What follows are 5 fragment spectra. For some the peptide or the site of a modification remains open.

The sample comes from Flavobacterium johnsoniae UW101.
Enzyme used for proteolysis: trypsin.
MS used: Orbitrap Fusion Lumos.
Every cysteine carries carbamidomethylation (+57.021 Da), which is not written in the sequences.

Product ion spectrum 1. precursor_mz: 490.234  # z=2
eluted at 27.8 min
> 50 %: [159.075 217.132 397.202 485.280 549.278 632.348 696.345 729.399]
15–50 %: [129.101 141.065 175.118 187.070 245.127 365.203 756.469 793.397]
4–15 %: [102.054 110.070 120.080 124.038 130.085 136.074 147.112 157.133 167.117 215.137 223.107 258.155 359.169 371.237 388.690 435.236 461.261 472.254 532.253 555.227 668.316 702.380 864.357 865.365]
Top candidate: GEPFNLM[Oxidation]R
Confidence: confident
Measured neutral mass: 978.453 Da
Fragment assignments: 175.118 is y1+ | 435.236 is y3+ | 549.278 is y4+ | 696.345 is y5+ | 793.397 is y6+ | 397.202 is y6++ | 187.070 is b2+ | 258.155 is y2-CH4SO+ | 371.237 is y3-CH4SO+ | 485.280 is y4-CH4SO+ | 532.253 is y4-NH3+ | 632.348 is y5-CH4SO+ | 729.399 is y6-CH4SO+ | 365.203 is y6-CH4SO++ | 388.690 is y6-NH3++ | 159.075 is a2+ | 217.132 is internal PF-CO | 245.127 is internal PF | 359.169 is internal PFN | 472.254 is internal PFNL | 102.054 is E immonium | 120.080 is F immonium

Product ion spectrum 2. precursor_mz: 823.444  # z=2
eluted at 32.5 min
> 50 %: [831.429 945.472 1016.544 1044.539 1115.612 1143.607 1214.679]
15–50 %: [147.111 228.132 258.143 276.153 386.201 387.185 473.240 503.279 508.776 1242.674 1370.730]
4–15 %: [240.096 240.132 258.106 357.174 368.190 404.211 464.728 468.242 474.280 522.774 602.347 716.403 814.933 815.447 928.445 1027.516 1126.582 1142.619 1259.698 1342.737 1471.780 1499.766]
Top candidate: FGIRLEDNVVVQEK
Confidence: confident
Measured neutral mass: 1644.873 Da
Fragment assignments: 147.111 is y1+ | 276.153 is y2+ | 404.211 is y3+ | 503.279 is y4+ | 602.347 is y5+ | 474.280 is b4+ | 716.403 is b6+ | 831.429 is b7+ | 945.472 is b8+ | 473.240 is b8++ | 1044.539 is b9+ | 522.774 is b9++ | 1143.607 is b10+ | 1242.674 is b11+ | 1370.730 is b12+ | 1499.766 is b13+ | 258.143 is y2-H2O+ | 386.201 is y3-H2O+ | 387.185 is y3-NH3+ | 928.445 is b8-NH3+ | 464.728 is b8-NH3++ | 1027.516 is b9-NH3+ | 1126.582 is b10-NH3+ | 1016.544 is a9+ | 1115.612 is a10+ | 1214.679 is a11+ | 1342.737 is a12+ | 1471.780 is a13+ | 814.933 is precursor-NH3++ | 228.132 is internal VQ | 240.096 is internal QE-H2O | 258.106 is internal QE | 357.174 is internal VQE

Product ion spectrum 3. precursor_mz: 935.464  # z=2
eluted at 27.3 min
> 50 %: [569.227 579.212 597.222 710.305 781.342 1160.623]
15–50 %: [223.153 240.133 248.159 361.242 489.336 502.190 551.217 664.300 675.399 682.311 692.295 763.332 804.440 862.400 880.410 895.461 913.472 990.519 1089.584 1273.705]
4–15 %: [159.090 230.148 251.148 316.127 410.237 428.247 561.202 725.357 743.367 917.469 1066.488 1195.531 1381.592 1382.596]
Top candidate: ETNDHIAVWEGEKLTK
Confidence: confident
Measured neutral mass: 1868.913 Da
Fragment assignments: 248.159 is y2+ | 361.242 is y3+ | 489.336 is y4+ | 675.399 is y6+ | 804.440 is y7+ | 990.519 is y8+ | 1089.584 is y9+ | 1160.623 is y10+ | 1273.705 is y11+ | 597.222 is b5+ | 710.305 is b6+ | 781.342 is b7+ | 880.410 is b8+ | 1066.488 is b9+ | 1195.531 is b10+ | 1381.592 is b12+ | 230.148 is y2-H2O+ | 579.212 is b5-H2O+ | 692.295 is b6-H2O+ | 763.332 is b7-H2O+ | 862.400 is b8-H2O+ | 569.227 is a5+ | 682.311 is a6+ | 223.153 is internal HI-CO | 251.148 is internal HI | 316.127 is internal WE | 428.247 is internal GEKL | 502.190 is internal WEGE | 159.090 is W immonium | 1382.596 is b12+ isotope

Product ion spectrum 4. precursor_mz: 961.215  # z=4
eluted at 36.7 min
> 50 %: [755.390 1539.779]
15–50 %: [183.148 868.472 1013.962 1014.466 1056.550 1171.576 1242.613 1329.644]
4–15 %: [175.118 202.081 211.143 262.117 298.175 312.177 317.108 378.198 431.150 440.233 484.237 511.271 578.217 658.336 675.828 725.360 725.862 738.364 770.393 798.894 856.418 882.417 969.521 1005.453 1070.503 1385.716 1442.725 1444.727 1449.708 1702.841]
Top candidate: KFM[Oxidation]AEMKPNSVAVFNSNDIYPISADSTLPFAQHR
Confidence: tentative
Alternatives: KFMAEM[Oxidation]KPNSVAVFNSNDIYPISADSTLPFAQHR, tentative
Same sequence; the site is what is uncertain.
Measured neutral mass: 3840.831 Da
Fragment assignments for the first candidate: 175.118 is y1+ | 312.177 is y2+ | 440.233 is y3+ | 511.271 is y4+ | 658.336 is y5+ | 755.390 is y6+ | 378.198 is y6++ | 868.472 is y7+ | 969.521 is y8+ | 1056.550 is y9+ | 1171.576 is y10+ | 1242.613 is y11+ | 1329.644 is y12+ | 1442.725 is y13+ | 1539.779 is y14+ | 770.393 is y14++ | 1702.841 is y15+ | 882.417 is b7+ | 675.828 is b12++ | 1449.708 is b13+ | 725.360 is b13++ | 798.894 is b14++ | 1013.962 is b18++ | 1070.503 is b19++ | 738.364 is y6-NH3+ | 1385.716 is b13-CH4SO+ | 1005.453 is b18-NH3++ | 183.148 is internal PI-CO | 202.081 is internal NS | 211.143 is internal PI | 262.117 is internal FN | 298.175 is internal PIS | 317.108 is internal SND | 431.150 is internal NSND | 484.237 is internal PISAD | 725.862 is b13++ isotope | 1014.466 is b18++ isotope

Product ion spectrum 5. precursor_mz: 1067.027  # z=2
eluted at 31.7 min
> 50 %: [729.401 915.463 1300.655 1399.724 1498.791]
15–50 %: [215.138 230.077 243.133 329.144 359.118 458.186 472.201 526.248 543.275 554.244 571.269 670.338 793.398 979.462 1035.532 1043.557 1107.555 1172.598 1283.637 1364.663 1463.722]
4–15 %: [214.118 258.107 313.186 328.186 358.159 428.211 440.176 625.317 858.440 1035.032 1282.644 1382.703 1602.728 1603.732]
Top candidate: LEDNVVVQEKGEPFNLM[Oxidation]R
Confidence: confident
Measured neutral mass: 2132.039 Da
Fragment assignments: 793.398 is y6+ | 979.462 is y8+ | 1107.555 is y9+ | 1364.663 is y11+ | 1463.722 is y12+ | 243.133 is b2+ | 358.159 is b3+ | 472.201 is b4+ | 571.269 is b5+ | 670.338 is b6+ | 729.401 is y6-CH4SO+ | 858.440 is y7-CH4SO+ | 915.463 is y8-CH4SO+ | 1043.557 is y9-CH4SO+ | 1172.598 is y10-CH4SO+ | 1300.655 is y11-CH4SO+ | 1399.724 is y12-CH4SO+ | 1498.791 is y13-CH4SO+ | 554.244 is b5-NH3+ | 215.138 is a2+ | 543.275 is a5+ | 1035.032 is precursor-CH4SO++ | 313.186 is internal NVV | 329.144 is internal DNV | 359.118 is internal EDN | 428.211 is internal DNVV | 458.186 is internal EDNV | 1035.532 is precursor-CH4SO++ isotope